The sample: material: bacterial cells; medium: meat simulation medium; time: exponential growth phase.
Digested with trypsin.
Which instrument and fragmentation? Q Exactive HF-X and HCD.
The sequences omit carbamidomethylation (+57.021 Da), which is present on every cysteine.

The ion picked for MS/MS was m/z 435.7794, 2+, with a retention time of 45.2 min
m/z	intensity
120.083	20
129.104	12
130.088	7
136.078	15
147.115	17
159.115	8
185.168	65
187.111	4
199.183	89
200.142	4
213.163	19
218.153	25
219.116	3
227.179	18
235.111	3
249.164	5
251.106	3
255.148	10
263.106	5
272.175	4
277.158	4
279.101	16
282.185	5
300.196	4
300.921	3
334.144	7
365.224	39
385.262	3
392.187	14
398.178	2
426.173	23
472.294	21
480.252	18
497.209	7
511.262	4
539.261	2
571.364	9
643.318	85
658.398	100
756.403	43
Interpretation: LVSVSLPR
Confidence in the match: 0.99
PTMs: none | Elemental formula: C39H71N11O11 | Monoisotopic mass: 869.5335 Da | Matched intensity: 32% | Bonds covered: 5 of 7 | Observed mass: 869.544 Da
Fragment annotation:
658.398: y6
185.168: a2
472.294: y4
213.163: b2
255.148: y2-NH3
571.364: y5
282.185: b3-H2O
272.175: y2
300.196: b3
385.262: y3